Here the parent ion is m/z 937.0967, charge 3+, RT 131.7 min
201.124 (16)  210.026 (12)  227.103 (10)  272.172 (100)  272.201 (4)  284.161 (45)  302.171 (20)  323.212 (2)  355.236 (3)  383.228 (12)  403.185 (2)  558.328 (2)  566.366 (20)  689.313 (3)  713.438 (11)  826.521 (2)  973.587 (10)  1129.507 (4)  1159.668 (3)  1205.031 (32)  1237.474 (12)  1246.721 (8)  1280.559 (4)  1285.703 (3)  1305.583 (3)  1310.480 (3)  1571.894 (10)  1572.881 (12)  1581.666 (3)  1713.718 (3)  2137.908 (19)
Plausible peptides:
- SLTVPELTQQMWDSKNMMC[Carbamidomethyl]AADPR (90%)
Modified residues: carbamidomethylation on C19
Error: -0.7 ppm
Intensity explained: 62%
Bond coverage: 7 of 23
Observed mass: 2808.268 Da
Order taken from the database: S1-L2, P5-M11, W12-D13, S14-M18, C19-D22, P23-R24
Interpreted peaks: 272.172 y2 +PR; 689.313 y6; 1280.559 y11; 1581.666 y13 +WD; 1205.031 y20++; 201.124 b2 +SL; 302.171 b3 +T; 284.161 b3-H2O; 383.228 b4-H2O; 227.103 int(PE)

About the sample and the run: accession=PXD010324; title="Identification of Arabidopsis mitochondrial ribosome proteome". Sample: Arabidopsis thaliana. Sample details: material: purified mitochondria from flowers; dose: 100 mM KCl. Peptides were generated by digestion with trypsin. These spectra were measured on Q Exactive.